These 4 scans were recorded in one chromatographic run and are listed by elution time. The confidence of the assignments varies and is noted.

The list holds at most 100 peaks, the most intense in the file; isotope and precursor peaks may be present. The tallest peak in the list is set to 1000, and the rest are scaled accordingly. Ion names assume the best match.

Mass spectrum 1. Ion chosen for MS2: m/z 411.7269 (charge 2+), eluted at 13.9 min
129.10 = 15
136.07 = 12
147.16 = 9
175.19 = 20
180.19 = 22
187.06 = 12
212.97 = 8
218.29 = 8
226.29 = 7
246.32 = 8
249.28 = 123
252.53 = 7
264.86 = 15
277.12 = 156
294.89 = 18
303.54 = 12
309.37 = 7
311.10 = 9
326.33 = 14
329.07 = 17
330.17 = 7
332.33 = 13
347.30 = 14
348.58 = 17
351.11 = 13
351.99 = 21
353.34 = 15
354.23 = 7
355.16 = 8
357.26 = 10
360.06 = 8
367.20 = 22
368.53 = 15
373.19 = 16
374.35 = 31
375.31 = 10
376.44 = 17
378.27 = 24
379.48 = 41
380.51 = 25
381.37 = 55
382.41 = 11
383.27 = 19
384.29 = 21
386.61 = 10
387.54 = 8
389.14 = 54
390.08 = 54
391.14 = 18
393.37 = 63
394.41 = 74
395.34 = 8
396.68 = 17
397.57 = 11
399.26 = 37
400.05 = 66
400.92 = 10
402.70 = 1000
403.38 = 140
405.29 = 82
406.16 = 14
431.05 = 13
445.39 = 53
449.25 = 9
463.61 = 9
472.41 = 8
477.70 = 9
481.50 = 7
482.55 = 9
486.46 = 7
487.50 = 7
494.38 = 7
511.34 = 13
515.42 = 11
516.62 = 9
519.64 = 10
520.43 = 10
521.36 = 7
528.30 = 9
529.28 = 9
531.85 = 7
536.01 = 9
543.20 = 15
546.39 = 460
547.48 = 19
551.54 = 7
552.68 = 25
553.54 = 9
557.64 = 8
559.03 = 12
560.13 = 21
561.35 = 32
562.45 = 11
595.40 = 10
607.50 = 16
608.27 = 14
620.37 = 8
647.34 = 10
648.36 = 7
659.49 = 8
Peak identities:
| m/z | ion |
|---|---|
| 175.19 | y1 |
| 249.28 | a2 |
| 277.12 | b2 |
| 374.35 | y3 |
| 375.31 | y3 M+1 |
| 378.27 | b3 |
| 402.70 | precursor-H2O²⁺ |
| 445.39 | y4 |
| 546.39 | y5 |
| 547.48 | y5 M+1 |
Candidate: YLTAAQR
Confidence in the match: 0.60

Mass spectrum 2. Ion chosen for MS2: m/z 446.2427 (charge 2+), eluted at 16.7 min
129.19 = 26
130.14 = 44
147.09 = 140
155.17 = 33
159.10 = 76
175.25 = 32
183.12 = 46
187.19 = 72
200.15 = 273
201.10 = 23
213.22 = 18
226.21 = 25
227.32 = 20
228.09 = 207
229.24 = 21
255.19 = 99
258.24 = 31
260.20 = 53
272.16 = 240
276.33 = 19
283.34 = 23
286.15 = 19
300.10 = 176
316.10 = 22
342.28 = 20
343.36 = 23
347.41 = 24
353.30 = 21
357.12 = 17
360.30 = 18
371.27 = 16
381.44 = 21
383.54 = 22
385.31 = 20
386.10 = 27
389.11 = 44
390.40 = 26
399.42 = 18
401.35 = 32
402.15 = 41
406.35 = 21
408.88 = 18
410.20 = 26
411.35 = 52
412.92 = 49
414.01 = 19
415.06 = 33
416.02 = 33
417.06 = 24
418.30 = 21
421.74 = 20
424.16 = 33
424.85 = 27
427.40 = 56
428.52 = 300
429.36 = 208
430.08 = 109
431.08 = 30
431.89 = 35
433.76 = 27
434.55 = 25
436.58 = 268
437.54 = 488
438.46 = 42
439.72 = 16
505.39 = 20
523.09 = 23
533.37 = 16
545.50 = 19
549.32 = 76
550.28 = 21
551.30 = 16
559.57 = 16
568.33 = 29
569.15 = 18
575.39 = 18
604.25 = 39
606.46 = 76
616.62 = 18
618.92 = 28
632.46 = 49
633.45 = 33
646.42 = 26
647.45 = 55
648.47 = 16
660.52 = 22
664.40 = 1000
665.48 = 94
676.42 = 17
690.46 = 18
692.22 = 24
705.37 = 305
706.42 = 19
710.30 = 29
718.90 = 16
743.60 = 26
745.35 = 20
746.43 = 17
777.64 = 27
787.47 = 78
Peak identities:
| m/z | ion |
|---|---|
| 147.09 | y1 |
| 200.15 | a2 |
| 228.09 | b2 |
| 437.54 | precursor-H2O²⁺ |
| 549.32 | y5 |
| 550.28 | y5 M+1 |
| 664.40 | y6 |
| 665.48 | y6 M+1 |
Candidate: NLDTTTVK
Confidence in the match: 0.65

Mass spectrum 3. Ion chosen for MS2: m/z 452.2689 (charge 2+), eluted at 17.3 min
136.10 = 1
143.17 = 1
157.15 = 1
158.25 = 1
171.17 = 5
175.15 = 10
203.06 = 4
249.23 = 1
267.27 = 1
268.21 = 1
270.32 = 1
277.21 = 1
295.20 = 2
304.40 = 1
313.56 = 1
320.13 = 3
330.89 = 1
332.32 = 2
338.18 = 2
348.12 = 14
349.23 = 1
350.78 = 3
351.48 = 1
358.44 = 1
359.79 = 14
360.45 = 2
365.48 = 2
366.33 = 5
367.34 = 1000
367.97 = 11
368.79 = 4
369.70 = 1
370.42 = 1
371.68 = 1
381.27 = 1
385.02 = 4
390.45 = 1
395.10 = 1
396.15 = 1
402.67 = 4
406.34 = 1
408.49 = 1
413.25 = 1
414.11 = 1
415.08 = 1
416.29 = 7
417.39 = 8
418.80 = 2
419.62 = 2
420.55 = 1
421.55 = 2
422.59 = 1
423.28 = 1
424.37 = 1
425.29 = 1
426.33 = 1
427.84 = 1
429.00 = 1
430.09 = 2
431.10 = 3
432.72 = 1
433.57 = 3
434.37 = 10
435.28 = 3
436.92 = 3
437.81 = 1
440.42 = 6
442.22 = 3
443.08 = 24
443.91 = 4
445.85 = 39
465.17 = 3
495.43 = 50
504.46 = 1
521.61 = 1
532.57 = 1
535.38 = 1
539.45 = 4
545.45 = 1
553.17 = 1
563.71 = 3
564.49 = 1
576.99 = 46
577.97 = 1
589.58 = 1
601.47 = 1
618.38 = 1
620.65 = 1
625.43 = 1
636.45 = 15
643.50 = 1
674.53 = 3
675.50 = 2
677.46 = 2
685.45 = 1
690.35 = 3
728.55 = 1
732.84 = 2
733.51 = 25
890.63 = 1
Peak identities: no assignments
Candidate: no reliable match

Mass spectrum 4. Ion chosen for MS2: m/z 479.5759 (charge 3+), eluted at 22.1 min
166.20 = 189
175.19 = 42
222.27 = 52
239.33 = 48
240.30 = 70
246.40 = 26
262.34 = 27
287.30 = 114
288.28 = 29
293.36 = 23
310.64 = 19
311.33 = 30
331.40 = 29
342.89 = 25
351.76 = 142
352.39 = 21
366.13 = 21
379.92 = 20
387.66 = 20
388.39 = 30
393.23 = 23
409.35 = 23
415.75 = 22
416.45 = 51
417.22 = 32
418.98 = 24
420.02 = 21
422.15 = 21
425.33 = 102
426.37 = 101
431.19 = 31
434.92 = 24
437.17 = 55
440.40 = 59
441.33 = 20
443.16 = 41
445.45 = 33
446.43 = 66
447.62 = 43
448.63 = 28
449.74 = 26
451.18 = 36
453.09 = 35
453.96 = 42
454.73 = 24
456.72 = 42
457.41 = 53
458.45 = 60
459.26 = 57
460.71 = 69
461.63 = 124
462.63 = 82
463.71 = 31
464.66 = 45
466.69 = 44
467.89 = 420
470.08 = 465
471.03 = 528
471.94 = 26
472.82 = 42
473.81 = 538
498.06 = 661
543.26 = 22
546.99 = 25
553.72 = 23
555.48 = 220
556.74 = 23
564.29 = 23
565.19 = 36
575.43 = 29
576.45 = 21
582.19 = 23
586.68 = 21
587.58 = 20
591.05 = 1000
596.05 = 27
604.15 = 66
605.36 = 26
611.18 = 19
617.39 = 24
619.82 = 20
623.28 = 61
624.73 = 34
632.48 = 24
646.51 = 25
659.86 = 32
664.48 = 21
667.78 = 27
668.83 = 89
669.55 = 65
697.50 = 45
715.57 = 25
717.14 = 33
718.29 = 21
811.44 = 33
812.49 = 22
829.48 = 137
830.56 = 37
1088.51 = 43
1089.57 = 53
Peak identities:
| m/z | ion |
|---|---|
| 166.20 | y2²⁺ |
| 175.19 | y1 |
| 287.30 | y4²⁺ |
| 351.76 | y5²⁺ |
| 425.33 | b4-H2O |
| 473.81 | precursor-H2O³⁺ |
| 498.06 | y7²⁺ |
| 555.48 | y8²⁺ |
| 591.05 | y9²⁺ |
Candidate: QKADYEEIERR
Confidence in the match: 0.98
Chemical formula: C60H97N19O22
Share of listed intensity explained: 39%
Protein match: Myosin heavy chain, non-muscle (CGI_10008717, K1QXX7)
Organism: Magallana gigas

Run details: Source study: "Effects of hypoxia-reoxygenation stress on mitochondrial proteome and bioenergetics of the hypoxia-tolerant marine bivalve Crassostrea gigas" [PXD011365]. Derived from Magallana gigas. Recorded for this sample: material: gill mitochondria. The enzyme used for digestion was trypsin. Fragment ions were generated by CID. MS2 resolution: low (0.5 m/z tolerance).